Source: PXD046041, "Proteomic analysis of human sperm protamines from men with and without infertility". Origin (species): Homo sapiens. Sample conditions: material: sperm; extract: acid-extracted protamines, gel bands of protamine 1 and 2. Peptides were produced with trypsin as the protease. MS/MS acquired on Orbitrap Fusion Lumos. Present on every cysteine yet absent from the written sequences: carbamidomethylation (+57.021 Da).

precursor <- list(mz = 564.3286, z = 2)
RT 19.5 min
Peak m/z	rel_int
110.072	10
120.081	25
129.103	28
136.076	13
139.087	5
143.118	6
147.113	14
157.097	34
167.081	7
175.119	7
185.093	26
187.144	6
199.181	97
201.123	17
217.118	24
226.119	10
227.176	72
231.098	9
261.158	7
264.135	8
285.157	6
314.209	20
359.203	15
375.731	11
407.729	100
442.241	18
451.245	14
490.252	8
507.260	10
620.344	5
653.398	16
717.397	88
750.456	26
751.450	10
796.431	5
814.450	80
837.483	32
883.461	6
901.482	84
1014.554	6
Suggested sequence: LLSPPIM(ox)VNK
Est. probability: 99%
Modifications: oxidation on M7; Chemical formula: C51H90N12O14S; Bond coverage: 7 of 9; Protein match: IQ domain-containing protein N (IQCN, Q9H0B3); Neutral mass: 1126.643 Da; Order not fixed by the main ion series: M7-V8
Explained peaks: 147.11 [y1], 261.16 [y2], 507.26 [y4], 620.34 [y5], 717.40 [y6], 359.20 [y6^2+], 814.45 [y7], 407.73 [y7^2+], 901.48 [y8], 451.25 [y8^2+], 227.18 [b2], 314.21 [b3], 129.10 [y1-H2O], 653.40 [y6-CH4SO], 750.46 [y7-CH4SO], 375.73 [y7-CH4SO^2+], 837.48 [y8-CH4SO], 442.24 [y8-H2O^2+], 199.18 [a2], 157.10 [int. SP-CO], 167.08 [int. SP-H2O], 185.09 [int. SP], 201.12 [int. LS]